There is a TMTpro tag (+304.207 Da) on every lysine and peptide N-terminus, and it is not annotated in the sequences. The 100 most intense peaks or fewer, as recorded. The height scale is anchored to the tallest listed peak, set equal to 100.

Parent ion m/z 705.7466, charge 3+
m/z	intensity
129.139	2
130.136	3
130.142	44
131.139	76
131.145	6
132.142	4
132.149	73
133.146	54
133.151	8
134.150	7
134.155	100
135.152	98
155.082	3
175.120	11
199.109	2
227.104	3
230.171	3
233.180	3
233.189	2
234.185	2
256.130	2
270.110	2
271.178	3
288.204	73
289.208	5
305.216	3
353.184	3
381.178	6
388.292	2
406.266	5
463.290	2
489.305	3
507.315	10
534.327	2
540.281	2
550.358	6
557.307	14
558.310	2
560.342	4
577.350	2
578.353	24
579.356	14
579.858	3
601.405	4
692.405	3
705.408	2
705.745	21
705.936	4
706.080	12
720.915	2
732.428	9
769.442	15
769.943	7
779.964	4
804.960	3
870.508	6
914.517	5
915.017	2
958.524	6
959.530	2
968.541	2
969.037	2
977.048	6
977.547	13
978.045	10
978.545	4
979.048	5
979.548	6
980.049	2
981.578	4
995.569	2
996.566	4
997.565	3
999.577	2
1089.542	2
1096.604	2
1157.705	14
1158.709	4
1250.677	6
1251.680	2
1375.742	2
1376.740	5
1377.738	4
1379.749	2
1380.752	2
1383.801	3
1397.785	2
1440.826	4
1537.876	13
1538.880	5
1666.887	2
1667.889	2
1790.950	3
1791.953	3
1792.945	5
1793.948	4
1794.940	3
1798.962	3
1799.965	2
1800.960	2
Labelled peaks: reporter at 129.139; reporter at 130.136; reporter at 130.142; reporter at 131.139; reporter at 131.145; reporter at 132.142; reporter at 132.149; reporter at 133.146; reporter at 133.151; reporter at 134.150; reporter at 134.155; reporter at 135.152; internal PG at 155.082; y1 at 175.120; internal PE-CO at 199.109; internal PE at 227.104; internal PGD at 270.110; y2-NH3 at 271.178; y2 at 288.204; y2 13C at 289.208; cleaved tag at 305.216; internal PGPE at 381.178; b1 at 406.266; b2-H2O at 489.305; b2 at 507.315; y5-NH3 at 540.281; a3 at 550.358; y5 at 557.307; y5 13C at 558.310; b3-H2O at 560.342; b3 at 578.353; b3 13C at 579.356; internal PAK at 601.405; y10++ at 692.405; precursor+++ at 705.745; precursor+++ 13C at 706.080; y11++ at 720.915; b5 at 732.428; y12++ at 769.442; y12++ 13C at 769.943; b10++ at 779.964; y13++ at 804.960; internal PAKPGD at 870.508; b13++ at 914.517; b13++ 13C at 915.017; b7 at 958.524; b7 13C at 959.530; y8 at 1157.705; y8 13C at 1158.709; y10 at 1383.801; y11 at 1440.826; y12 at 1537.876; y12 13C at 1538.880
Likeliest peptide: TTAPGPEPAKPGDLR (confidence 0.99)
Mods: only the fixed ones
Chemical formula: C81[13C]14H157N21[15N]4O28
Calculated mass: 2114.1981 Da
Backbone bonds with an ion: 9 of 14
Protein match: Zinc finger CCCH domain-containing protein 18 (Zc3h18, Q0P678)
Order not shown by the fragments: P6-E7, P8-K10, P11-D13

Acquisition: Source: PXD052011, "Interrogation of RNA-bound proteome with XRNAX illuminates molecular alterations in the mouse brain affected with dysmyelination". Organism of origin: Mus musculus. Conditions of this sample: material: whole brain. The enzyme used for digestion was trypsin. Measured on Q Exactive HF-X (HCD).